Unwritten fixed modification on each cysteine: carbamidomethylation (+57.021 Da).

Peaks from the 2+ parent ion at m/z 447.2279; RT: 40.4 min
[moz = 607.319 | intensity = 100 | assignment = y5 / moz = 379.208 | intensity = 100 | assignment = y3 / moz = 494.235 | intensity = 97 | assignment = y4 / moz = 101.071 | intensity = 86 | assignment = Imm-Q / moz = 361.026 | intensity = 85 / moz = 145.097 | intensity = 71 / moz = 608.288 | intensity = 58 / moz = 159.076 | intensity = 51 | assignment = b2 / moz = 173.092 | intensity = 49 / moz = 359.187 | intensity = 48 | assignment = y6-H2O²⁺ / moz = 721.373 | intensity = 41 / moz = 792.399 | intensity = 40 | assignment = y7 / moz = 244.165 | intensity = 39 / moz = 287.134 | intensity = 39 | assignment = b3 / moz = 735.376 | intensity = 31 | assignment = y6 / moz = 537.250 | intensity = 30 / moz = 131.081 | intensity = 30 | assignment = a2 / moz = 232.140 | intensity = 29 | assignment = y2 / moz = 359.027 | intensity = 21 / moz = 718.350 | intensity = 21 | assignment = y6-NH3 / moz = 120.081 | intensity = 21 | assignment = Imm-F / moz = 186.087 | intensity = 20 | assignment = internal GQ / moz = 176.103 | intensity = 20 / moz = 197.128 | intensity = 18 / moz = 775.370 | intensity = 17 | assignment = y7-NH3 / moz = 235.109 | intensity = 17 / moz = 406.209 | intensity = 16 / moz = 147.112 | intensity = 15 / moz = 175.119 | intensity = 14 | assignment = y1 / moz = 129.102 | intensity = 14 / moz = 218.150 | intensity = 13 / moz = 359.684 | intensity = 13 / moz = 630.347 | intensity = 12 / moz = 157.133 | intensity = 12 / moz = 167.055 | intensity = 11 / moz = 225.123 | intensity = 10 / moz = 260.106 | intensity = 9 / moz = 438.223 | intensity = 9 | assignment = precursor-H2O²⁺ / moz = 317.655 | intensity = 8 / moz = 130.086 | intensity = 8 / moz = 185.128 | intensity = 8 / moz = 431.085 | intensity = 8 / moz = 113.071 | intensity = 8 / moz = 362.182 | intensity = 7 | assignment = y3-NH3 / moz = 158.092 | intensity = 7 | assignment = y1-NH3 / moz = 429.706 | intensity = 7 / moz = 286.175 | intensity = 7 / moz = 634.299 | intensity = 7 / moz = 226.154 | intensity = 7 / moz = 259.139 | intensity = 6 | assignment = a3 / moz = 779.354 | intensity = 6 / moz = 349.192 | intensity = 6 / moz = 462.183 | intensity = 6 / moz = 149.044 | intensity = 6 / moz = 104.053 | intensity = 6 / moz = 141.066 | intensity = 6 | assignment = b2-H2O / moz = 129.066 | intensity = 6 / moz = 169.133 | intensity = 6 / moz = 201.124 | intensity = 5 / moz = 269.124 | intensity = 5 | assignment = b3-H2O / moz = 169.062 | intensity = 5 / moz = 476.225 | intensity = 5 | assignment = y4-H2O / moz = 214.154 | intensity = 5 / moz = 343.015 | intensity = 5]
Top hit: TGQLDFGR, 0.99
Theoretical neutral mass: 892.4403 Da | Precursor mass error: +1.1 ppm | Explained intensity: 53% | Bonds covered: 7 of 7 | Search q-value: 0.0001 | Neutral mass: 892.441 Da | Residues whose order the peaks leave open: none

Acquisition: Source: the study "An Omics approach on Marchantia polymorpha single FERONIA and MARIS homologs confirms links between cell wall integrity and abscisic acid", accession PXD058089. Organism: Marchantia polymorpha. Sample conditions: run type: fraction series; material: thallus with rhizoids; pooled conditions: Tak-1, Tak-2, Mpfer-1, Mpmri-1; extract: strong cation exchange fractionation; fraction: SCX fraction 5. Peptides were generated by digestion with trypsin. Acquisition details: instrument Q Exactive Plus, fragmentation HCD.